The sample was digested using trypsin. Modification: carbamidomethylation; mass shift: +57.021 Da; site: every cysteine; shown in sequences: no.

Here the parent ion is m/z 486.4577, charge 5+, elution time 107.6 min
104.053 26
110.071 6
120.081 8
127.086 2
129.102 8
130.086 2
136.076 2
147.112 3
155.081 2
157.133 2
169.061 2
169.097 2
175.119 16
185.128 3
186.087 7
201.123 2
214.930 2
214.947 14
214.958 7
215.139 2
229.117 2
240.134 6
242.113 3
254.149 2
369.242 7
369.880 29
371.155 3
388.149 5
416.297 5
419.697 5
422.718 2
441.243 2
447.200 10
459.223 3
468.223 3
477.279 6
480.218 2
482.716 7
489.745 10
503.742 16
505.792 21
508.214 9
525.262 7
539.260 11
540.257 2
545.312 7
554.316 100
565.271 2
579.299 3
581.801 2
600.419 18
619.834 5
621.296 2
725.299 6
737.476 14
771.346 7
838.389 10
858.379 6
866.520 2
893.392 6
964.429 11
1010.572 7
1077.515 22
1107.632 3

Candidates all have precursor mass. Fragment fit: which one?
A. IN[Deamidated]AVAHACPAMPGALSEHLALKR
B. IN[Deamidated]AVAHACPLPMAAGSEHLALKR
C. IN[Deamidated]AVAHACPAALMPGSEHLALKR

Answer: C
Number of matched b and y ions: 12 for A, 13 for B and 20 for C.

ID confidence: very strong, 98%
Peak assignments: 104.053 -> M immonium, 110.071 -> H immonium, 127.086 -> int. PG-CO, 155.081 -> int. PG, 157.133 -> int. AL-CO, 169.097 -> int. PA, 175.119 -> y1, 185.128 -> int. AL, 201.123 -> a2, 229.117 -> b2, 240.134 -> int. PAA, 242.113 -> int. PGS, 369.242 -> y6^2, 369.880 -> y10^3, 371.155 -> int. PGSE, 416.297 -> y3, 419.697 -> b8^2, 468.223 -> b9^2, 477.279 -> y8^2, 503.742 -> b10^2, 505.792 -> y9^2, 508.214 -> int. PGSEH, 539.260 -> b11^2, 545.312 -> y10-H2O^2, 554.316 -> y10^2, 600.419 -> y5, 619.834 -> y11^2, 621.296 -> int. PGSEHL, 737.476 -> y6, 838.389 -> b8, 866.520 -> y7, 1010.572 -> y9, 1077.515 -> b11, 1107.632 -> y10